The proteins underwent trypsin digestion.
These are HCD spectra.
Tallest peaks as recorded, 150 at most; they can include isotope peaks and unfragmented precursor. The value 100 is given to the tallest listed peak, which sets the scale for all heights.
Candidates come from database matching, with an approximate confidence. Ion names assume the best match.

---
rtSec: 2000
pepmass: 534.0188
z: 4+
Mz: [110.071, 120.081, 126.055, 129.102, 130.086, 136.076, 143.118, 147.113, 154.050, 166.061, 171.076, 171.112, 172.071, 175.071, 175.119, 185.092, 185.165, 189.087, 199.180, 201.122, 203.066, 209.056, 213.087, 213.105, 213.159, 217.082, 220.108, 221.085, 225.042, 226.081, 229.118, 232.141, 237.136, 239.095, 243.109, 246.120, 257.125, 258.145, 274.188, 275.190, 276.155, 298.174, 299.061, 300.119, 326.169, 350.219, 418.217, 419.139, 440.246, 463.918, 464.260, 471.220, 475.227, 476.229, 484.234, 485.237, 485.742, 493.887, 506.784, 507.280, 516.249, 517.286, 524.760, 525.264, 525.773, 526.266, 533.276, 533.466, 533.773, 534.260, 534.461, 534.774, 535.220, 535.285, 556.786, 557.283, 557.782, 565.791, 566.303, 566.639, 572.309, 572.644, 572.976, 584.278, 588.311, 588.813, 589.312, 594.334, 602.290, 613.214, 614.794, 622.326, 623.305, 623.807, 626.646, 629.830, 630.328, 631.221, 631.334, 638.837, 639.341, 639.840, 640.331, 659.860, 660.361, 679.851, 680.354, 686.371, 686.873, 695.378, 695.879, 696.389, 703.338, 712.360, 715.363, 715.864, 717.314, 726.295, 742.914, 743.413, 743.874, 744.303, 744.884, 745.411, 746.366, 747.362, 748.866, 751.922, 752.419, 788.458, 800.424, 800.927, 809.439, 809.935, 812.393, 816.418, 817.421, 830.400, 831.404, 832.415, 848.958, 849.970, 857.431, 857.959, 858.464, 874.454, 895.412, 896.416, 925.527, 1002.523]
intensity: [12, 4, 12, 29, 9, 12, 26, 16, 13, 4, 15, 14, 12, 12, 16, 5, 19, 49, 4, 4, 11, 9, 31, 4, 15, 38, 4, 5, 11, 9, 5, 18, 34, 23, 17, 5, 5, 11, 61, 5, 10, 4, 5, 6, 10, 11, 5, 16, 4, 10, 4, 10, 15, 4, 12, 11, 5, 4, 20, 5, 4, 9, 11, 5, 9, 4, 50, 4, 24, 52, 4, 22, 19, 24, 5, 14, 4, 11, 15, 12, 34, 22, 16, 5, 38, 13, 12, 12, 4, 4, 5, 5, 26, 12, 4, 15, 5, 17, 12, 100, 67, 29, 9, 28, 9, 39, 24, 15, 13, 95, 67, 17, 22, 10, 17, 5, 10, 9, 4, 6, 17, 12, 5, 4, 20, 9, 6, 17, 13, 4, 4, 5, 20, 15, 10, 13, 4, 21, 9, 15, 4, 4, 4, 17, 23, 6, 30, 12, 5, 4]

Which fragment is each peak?
y10 2+ at 638.84, y11 2+ at 695.38, y10 2+ isotope at 639.34, y11 2+ isotope at 695.88, a2 at 189.09, b2 at 217.08, y9 2+ at 588.31, y14 3+ at 572.31, y1-H2O at 129.10, y10 2+ 2nd isotope at 639.84, y14 2+ isotope at 858.46, y14 3+ isotope at 572.64, y8 2+ at 506.78, y13 2+ at 809.44, y14 2+ at 857.96, y12 2+ at 751.92, b6 at 631.22, b4 at 419.14, y1 at 147.11, y14 3+ 2nd isotope at 572.98, y13 2+ isotope at 809.94, y11-H2O 2+ at 686.37, y10-H2O 2+ at 629.83, y12 2+ isotope at 752.42, y9 2+ isotope at 588.81, y11-H2O 2+ isotope at 686.87, H immonium at 110.07, y9 2+ 2nd isotope at 589.31, b7 at 744.30, Y immonium at 136.08, y2-H2O at 258.15, y11 3+ at 463.92, y2 at 276.16, internal-PDI at 326.17, y1-NH3 at 130.09, b7-H2O at 726.30, y12-NH3 2+ at 743.41, internal-DSP at 300.12, y7 at 925.53, y10-H2O 2+ isotope at 630.33, y13-NH3 2+ at 800.93, b6-H2O at 613.21, y14-H2O 2+ at 848.96, y13-H2O 2+ at 800.42, y12-H2O 2+ at 742.91, y6 at 788.46

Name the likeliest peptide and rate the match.
SEDSPDILTYSHERKVEK
Estimated confidence: 0.99
Lower-ranked matches: n/a

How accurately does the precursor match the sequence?
The m/z should be 534.0169 in theory, so the error is +3.5 ppm.

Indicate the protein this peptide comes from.
Fanconi anemia group M protein (FANCM, Q8IYD8), residues 271 to 288.

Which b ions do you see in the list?
b2, b4, b6 and b7.

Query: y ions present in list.
y1, y2, y6, y7, y8, y9, y10, y11, y12, y13 and y14.